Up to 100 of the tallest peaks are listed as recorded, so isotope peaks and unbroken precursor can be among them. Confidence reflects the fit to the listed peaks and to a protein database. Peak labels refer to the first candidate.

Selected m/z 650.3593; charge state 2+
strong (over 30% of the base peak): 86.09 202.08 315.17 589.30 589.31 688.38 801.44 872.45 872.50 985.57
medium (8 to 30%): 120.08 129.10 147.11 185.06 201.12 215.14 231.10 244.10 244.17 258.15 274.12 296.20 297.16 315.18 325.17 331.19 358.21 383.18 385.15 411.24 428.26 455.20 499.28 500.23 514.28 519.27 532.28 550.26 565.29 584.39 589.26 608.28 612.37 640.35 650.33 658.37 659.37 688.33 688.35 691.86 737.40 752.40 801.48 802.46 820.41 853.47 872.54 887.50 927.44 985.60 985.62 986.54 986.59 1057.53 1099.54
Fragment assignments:
ion	m/z
y10	872.50
b2	202.08
y7	589.30
b3	315.17
y11	985.57
y9	801.44
imm(L/I)	86.09
y6	532.28
b5	499.28
b4	428.26
y8	688.35
b2-NH3	185.06
y1	147.11
b3-H2O	297.16
b6	612.37
Best match: SNLLALVGGGSSPK
Posterior probability: 90%
Mods: none
Calculated mass: 1298.7194 Da
From protein: WD repeat domain phosphoinositide-interacting protein 4 (WDR45, Q9Y484)
Residues: 60-73
Organism: Homo sapiens
Observed mass: 1298.704 Da
Residues whose order the peaks leave open: S1-N2, G9-P13

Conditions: The sample under study is from Homo sapiens. The digestion used trypsin. Note that the instrument was TripleTOF 5600.